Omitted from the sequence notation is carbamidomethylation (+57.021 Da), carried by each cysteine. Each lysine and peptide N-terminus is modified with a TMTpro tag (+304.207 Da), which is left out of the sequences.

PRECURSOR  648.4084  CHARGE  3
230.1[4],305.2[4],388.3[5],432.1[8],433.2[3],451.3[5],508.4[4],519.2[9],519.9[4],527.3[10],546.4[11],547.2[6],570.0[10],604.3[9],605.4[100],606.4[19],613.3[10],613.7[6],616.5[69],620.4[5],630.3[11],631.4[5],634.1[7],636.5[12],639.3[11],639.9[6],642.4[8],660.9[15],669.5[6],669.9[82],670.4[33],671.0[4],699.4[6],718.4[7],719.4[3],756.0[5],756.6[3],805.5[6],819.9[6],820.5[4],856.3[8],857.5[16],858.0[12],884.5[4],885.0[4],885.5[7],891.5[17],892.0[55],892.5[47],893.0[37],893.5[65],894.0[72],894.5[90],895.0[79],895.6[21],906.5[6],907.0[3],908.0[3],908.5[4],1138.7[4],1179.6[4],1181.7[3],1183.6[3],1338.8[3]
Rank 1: GALTASTKPGK (confidence 99%)
Modifications: only the fixed ones
Precursor mass error: +0.0 ppm
Cleavages seen: 8 of 10
Neutral mass: 1942.203 Da
Matched peaks: y1+ (451.3); y2+ (508.4); y3+ (605.4); y4++ (519.2); y5+ (1138.7); y5++ (570.0); y6++ (613.3); y8++ (699.4); y9++ (756.0); b3+ (546.4); b6+ (805.5); b7+ (906.5); b8+ (1338.8); b8++ (669.9); y6-H2O++ (604.3); b8-H2O++ (660.9); y3+ M+1 (606.4)

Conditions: Organism(s): Streptomyces formicae. The sample: material: whole-cell biomass; medium: SFM agar; time: 5 days growth. Digestion: trypsin. The peptide ions were fragmented by CID; the mass spectrometer was Orbitrap Eclipse. MS2 resolution: low (0.5 m/z tolerance).